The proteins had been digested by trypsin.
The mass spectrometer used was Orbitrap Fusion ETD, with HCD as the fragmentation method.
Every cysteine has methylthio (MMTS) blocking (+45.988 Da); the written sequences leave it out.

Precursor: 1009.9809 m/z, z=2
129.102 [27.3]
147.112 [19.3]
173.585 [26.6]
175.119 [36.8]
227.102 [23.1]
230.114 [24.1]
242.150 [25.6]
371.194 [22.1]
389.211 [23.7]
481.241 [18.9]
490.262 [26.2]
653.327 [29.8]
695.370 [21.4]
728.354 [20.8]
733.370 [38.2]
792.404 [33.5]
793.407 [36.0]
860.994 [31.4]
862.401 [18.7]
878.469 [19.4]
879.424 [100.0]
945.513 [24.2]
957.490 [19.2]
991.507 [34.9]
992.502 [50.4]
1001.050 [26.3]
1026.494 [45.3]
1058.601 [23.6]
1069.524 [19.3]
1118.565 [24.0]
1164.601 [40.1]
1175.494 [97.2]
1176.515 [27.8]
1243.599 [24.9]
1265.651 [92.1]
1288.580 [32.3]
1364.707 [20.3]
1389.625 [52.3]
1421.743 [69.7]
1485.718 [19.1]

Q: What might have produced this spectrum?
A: ITQSSLTICFPEYTGANK [99%]

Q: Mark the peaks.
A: 147.11 [y(1)], 389.21 [y(4)], 490.26 [y(5)], 653.33 [y(6)], 879.42 [y(8)], 1026.49 [y(9)], 1175.49 [y(10)], 1288.58 [y(11)], 1389.63 [y(12)], 129.10 [y(1)-H2O], 862.40 [y(8)-NH3], 230.11 [internal TGA]